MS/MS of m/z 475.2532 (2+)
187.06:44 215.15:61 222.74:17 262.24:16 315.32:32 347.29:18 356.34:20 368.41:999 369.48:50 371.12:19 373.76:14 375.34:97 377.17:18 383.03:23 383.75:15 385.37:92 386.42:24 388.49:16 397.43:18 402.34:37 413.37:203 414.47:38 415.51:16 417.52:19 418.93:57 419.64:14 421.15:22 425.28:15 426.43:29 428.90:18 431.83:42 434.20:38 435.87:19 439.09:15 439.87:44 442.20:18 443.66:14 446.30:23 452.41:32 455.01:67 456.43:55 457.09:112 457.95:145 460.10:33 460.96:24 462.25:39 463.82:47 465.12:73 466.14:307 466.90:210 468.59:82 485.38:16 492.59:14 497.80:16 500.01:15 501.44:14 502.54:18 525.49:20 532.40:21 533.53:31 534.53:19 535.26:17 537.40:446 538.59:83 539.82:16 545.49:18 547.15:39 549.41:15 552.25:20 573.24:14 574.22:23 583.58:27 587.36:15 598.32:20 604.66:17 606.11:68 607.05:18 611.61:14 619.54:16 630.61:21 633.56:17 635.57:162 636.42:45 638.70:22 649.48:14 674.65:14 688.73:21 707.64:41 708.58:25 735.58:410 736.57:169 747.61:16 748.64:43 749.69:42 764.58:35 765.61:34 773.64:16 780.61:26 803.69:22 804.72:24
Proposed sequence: GGSLPLYDK
Match probability: 80%
Runners-up: something else, probability 20%
Interpreted peaks:
466.14,parent-H2O^2
635.57,y5
636.42,y5 isotope

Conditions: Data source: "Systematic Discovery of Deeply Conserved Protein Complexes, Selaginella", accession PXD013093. The origin of the sample is Selaginella moellendorffii. Sample conditions: run type: fraction series; material: green tissue; extract: native protein extract, size exclusion chromatography; fraction: SEC fraction 03. For digestion, trypsin was used. Instrument: Orbitrap Fusion Lumos. MS2 resolution: low (0.5 m/z tolerance).